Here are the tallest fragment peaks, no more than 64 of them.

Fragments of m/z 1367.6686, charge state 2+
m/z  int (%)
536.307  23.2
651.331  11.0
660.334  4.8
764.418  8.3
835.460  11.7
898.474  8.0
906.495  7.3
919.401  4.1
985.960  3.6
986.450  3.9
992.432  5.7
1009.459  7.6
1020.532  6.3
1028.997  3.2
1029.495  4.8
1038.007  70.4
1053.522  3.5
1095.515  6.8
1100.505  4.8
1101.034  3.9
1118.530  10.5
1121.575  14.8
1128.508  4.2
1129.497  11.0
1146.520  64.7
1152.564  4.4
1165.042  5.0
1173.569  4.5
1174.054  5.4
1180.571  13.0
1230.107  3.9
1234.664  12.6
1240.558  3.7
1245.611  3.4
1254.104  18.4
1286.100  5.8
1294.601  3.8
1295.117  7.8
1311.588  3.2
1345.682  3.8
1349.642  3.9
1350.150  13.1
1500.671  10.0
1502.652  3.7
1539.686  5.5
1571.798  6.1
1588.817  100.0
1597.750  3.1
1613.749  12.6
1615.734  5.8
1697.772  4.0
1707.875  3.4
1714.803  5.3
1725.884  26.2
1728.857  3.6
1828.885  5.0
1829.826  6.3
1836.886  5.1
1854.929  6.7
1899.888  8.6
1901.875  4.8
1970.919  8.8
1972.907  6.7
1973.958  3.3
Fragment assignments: 536.307 y4, 651.331 y5, 660.334 b6, 764.418 y6, 835.460 y7, 906.495 y8, 985.960 b18^2, 992.432 b9-NH3, 1009.459 b9, 1020.532 y9, 1028.997 y18-H2O^2, 1029.495 y18-NH3^2, 1038.007 y18^2, 1095.515 y19^2, 1118.530 a10, 1121.575 y10, 1128.508 b10-H2O, 1129.497 b10-NH3, 1146.520 b10, 1165.042 b21-NH3^2, 1173.569 b21^2, 1180.571 y21^2, 1230.107 b22^2, 1234.664 y11, 1254.104 y22^2, 1286.100 b23-NH3^2, 1294.601 b23^2, 1345.682 y12-H2O, 1500.671 b13, 1571.798 y14-NH3, 1588.817 y14, 1613.749 b14, 1697.772 b15-NH3, 1707.875 y15-H2O, 1714.803 b15, 1725.884 y15, 1836.886 y16-H2O, 1854.929 y16, 1899.888 b17, 1970.919 b18
Best hit: NIFGIDGYEHPQELTNAALDFIEK
Certainty: almost certain
Elemental formula: C124H184N30O40
Theoretical neutral mass: 2733.3286 Da
Explained intensity: 82%
Observed mass: 2733.323 Da
Stretches of unproven order: N1-I2, G4-I5, G7-Y8, P11-E13

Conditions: Digestion: trypsin. The fragmentation method was CID, and the measurements were made on LTQ Orbitrap Velos.